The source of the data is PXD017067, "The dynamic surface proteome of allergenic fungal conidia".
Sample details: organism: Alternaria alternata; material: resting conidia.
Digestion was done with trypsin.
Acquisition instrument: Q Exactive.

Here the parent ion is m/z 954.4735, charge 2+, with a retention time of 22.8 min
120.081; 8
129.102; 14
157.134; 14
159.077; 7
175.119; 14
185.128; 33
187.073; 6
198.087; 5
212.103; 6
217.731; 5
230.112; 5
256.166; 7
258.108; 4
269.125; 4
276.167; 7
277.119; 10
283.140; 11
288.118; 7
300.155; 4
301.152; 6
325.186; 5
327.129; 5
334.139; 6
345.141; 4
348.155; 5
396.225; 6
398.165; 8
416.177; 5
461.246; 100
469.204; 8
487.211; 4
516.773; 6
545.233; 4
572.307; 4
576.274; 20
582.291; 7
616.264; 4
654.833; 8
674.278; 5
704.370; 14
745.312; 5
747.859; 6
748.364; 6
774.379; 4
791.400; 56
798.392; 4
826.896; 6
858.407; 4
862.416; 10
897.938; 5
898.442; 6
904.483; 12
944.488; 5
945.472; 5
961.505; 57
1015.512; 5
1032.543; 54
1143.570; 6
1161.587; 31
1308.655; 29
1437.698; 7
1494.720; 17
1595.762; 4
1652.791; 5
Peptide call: IAAGTGEFEAGISKDGQTR
Certainty: secure
Other possibilities: none close
Formula: C80H130N24O30
Calculated mass: 1906.9385 Da
Bonds covered: 17 of 18
Order taken from the database: G16-Q17
Explained peaks: 120.081 (imm. F), 157.134 (a2), 159.077 (GT internal), 175.119 (y1), 185.128 (b2), 187.073 (GE internal), 212.103 (QT-H2O internal), 230.112 (QT internal), 256.166 (b3), 258.108 (EAG internal), 276.167 (y2), 277.119 (EF internal), 288.118 (TGE internal), 301.152 (KDG internal), 334.139 (GEF internal), 345.141 (GTGE internal), 348.155 (FEA internal), 396.225 (b5-H2O), 461.246 (y4), 516.773 (y10++), 576.274 (y5), 582.291 (b7-H2O), 654.833 (y12++), 704.370 (y6), 747.859 (y14++), 748.364 (y14++ M+1), 774.379 (y7-NH3), 791.400 (y7), 798.392 (y15++), 826.896 (y16++), 858.407 (b9-H2O), 862.416 (y17++), 897.938 (y18++), 898.442 (y18++ M+1), 904.483 (y8), 944.488 (y9-NH3), 945.472 (p-H2O++), 961.505 (y9), 1015.512 (y10-NH3), 1032.543 (y10), 1143.570 (y11-H2O), 1161.587 (y11), 1308.655 (y12), 1437.698 (y13), 1494.720 (y14), 1595.762 (y15), 1652.791 (y16)